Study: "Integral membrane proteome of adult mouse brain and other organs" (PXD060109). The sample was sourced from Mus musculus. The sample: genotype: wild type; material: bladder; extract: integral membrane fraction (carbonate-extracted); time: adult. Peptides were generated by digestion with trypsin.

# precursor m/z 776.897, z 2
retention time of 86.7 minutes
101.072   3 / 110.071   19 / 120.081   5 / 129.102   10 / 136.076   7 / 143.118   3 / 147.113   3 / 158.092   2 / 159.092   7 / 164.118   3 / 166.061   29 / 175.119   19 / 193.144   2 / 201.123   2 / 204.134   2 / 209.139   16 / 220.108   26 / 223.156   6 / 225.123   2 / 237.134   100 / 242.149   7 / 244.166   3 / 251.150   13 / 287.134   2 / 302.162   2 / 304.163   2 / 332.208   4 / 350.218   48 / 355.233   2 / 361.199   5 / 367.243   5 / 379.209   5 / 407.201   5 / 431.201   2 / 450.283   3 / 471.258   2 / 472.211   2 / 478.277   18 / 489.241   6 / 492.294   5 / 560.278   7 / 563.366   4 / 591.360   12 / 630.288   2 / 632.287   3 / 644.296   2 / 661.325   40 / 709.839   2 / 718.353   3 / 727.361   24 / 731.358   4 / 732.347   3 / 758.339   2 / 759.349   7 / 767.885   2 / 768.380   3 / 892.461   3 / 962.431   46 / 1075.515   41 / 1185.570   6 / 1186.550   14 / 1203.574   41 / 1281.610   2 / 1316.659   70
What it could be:
#1 VHLQLWDTAGQER: confident, 99%
Formula: C68H105N21O21 | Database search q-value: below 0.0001 | Taxon: Mus musculus
Explained peaks:
- 175.119: y1 +R
- 304.163: y2 +E
- 489.241: y4 +GQ
- 560.278: y5 +A
- 661.325: y6 +T
- 962.431: y8 +WD
- 1075.515: y9 +L
- 1203.574: y10 +Q
- 1316.659: y11 +L
- 727.361: y12²⁺ +H
- 237.134: b2 +VH
- 350.218: b3 +L
- 478.277: b4 +Q
- 591.360: b5 +L
- 892.461: b7 +WD
- 158.092: y1-NH3
- 287.134: y2-NH3
- 472.211: y4-NH3
- 644.296: y6-NH3
- 758.339: y7-H2O
- 1185.570: y10-H2O
- 1186.550: y10-NH3
- 718.353: y12-H2O²⁺
- 332.208: b3-H2O
- 209.139: a2
- 450.283: a4
- 563.366: a5
- 767.885: p-H2O²⁺
- 768.380: p-NH3²⁺
- 223.156: internal-HL-CO
- 242.149: internal-LQ
- 251.150: internal-HL
- 355.233: internal-LQL
- 379.209: internal-HLQ
- 492.294: internal-HLQL
- 101.072: imm. Q
- 110.071: imm. H
- 159.092: imm. W